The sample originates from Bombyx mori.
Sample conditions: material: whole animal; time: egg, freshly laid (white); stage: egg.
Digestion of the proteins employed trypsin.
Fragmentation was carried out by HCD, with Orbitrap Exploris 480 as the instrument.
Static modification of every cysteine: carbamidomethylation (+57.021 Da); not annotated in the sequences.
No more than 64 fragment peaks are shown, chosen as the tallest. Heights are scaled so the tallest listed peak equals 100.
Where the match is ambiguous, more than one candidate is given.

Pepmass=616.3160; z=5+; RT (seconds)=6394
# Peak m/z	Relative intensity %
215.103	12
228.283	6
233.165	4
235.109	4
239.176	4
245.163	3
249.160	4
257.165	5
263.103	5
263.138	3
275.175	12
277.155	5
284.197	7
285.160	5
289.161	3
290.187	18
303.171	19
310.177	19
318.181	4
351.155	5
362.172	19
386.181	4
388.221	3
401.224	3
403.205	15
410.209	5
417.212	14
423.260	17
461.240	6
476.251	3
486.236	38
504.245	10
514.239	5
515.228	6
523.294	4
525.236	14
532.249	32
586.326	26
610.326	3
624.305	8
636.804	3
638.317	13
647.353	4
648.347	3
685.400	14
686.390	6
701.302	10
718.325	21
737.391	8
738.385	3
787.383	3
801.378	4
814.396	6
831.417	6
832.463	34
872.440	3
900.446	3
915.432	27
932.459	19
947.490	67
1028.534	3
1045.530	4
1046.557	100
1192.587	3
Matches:
#1 IAYGDGVDKHTDLVSWKFITLWENNR (confidence 0.90)
PTMs: none | Chemical formula: C141H209N37O41 | Theoretical neutral mass: 3076.5407 Da | Mass error: +1.0 ppm | Bond coverage: 8 of 25 | Source protein: Low molecular mass lipoprotein PBMHP-12 (P09335) | Position in protein: 137-162 | Neutral mass: 3076.544 Da | Order taken from the database: I1-D12, L13-F18, N25-R26
Annotated peaks:
- y2, 289.161
- y5-NH3^2, 351.155
- y3-NH3, 386.181
- y3, 403.205
- y4-H2O, 514.239
- y4-NH3, 515.228
- y4, 532.249
- b12^2, 636.804
- y5-NH3, 701.302
- y5, 718.325
- y6-NH3, 814.396
- y6, 831.417
- y7-NH3, 915.432
- y7, 932.459
- y8-NH3, 1028.534
- y8, 1045.530
Looks chimeric with: AIVDFVYLYK [z=2] - b3 284.197, y2 310.177, y3 423.260, y4 586.326, y6 832.463, y7 947.490, y8 1046.557